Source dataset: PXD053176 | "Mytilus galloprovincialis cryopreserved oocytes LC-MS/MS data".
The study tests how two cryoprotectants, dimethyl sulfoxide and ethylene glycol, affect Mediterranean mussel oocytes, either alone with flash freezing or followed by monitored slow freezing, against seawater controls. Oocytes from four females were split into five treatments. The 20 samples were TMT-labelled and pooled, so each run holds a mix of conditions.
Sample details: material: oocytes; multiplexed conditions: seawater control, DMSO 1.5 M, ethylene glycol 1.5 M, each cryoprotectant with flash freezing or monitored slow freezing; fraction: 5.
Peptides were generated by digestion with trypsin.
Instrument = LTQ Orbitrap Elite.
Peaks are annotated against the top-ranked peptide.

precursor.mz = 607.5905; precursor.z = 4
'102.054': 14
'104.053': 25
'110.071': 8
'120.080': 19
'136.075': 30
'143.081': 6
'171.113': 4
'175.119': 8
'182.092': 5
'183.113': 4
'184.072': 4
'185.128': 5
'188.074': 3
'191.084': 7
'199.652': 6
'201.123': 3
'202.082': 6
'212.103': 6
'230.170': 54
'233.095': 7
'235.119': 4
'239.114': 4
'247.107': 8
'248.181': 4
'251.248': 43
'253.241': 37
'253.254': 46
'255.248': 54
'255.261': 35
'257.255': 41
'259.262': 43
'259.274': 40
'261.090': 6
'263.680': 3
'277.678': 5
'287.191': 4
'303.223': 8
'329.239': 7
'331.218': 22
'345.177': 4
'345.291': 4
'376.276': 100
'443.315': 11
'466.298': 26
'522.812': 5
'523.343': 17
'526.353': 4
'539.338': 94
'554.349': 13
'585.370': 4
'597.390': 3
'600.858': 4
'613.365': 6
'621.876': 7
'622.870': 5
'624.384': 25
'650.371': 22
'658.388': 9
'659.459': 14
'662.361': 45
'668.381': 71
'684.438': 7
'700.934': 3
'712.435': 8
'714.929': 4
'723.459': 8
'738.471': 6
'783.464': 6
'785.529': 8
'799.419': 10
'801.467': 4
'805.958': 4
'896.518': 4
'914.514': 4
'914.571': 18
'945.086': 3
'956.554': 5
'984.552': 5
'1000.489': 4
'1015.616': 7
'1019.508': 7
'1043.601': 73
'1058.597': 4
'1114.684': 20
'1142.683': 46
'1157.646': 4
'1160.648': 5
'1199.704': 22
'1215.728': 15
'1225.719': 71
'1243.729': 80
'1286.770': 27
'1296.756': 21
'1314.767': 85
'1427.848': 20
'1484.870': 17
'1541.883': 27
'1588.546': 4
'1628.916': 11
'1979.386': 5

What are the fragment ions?
| m/z | ion |
|---|---|
| 376.276 | y1 +K(tmt) |
| 539.338 | y2 +Y |
| 668.381 | y3 +E |
| 799.419 | y4 +M |
| 1000.489 | y7 +GGS |
| 331.218 | b1 +(tmt)-T |
| 785.529 | b3 +PK(tmt) |
| 914.571 | b4 +E |
| 1142.683 | b6 +EV |
| 1243.729 | b7 +T |
| 1314.767 | b8 +A |
| 1427.848 | b9 +L |
| 1484.870 | b10 +G |
| 1541.883 | b11 +G |
| 1628.916 | b12 +S |
| 650.371 | y3-H2O |
| 1225.719 | b7-H2O |
| 613.365 | b7-H2O++ |
| 1296.756 | b8-H2O |
| 805.958 | b12-H2O++ |
| 303.223 | a1 |
| 1114.684 | a6 |
| 1215.728 | a7 |
| 1286.770 | a8 |
| 171.113 | int(LG) |
| 183.113 | int(VT-H2O) |
| 184.072 | int(GGS-H2O) |
| 185.128 | int(AL) |
| 201.123 | int(VT) |
| 202.082 | int(GGS) |
| 233.095 | int(ME-CO) |
| 261.090 | int(ME) |
| 102.054 | imm(E) |
| 104.053 | imm(M) |
| 136.075 | imm(Y) |
| 230.170 | whole tag |

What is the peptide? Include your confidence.
(tmt)-TPK(tmt)EEVTALGGSMEYK(tmt) [almost certain, 99%]

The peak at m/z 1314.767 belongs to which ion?
That's b8 at m/z 1314.767, in other words the first 8 residues (TPKEEVTA), charge 1+.

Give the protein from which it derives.
Vitellinogen open beta-sheet domain-containing protein (MGAL_10B011716, A0A8B6HL13), residues 453 to 468; number of other genes with the same peptide: 2.